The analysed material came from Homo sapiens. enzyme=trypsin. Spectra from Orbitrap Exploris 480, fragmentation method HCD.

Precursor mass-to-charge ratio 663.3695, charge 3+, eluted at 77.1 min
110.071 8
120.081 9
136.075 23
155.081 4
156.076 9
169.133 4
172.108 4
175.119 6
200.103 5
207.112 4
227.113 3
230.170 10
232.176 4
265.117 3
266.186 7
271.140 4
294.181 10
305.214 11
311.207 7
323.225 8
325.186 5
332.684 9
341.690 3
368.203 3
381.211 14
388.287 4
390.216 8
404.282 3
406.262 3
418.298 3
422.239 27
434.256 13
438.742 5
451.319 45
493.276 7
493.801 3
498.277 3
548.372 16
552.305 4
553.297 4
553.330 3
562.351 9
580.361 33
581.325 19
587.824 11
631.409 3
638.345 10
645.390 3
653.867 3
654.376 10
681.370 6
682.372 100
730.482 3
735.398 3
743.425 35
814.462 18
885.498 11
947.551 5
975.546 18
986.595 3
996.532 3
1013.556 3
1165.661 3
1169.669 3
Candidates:
#1 (+304.21)-EFTPPVQAAYQ(+0.98)K(+304.21) - 99%
Calculated monoisotopic mass: 1987.0912 Da
Share of listed intensity explained: 68%
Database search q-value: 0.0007
Protein match: Hemoglobin subunit beta (HBB, P68871)
Protein's organism: Homo sapiens
Observed mass: 1987.087 Da
Residues whose order the peaks leave open: P4-V6
Ions assigned:
m/z 120.081: Imm-F
m/z 136.075: Imm-Y
m/z 172.108: internal QA-28
m/z 200.103: internal QA
m/z 271.140: internal QAA
m/z 294.181: internal PPV
m/z 305.214: tag ion
m/z 325.186: internal PVQ
m/z 406.262: a1
m/z 422.239: internal PPVQ
m/z 434.256: b1
m/z 451.319: y1
m/z 493.276: internal PPVQA
m/z 553.330: a2
m/z 562.351: y2-18
m/z 580.361: y2
m/z 581.325: b2
m/z 653.867: y9(2+)
m/z 654.376: a3
m/z 682.372: b3
m/z 743.425: y3
m/z 814.462: y4
m/z 885.498: y5
m/z 947.551: a6
m/z 975.546: b6
m/z 996.532: y6-17
m/z 1013.556: y6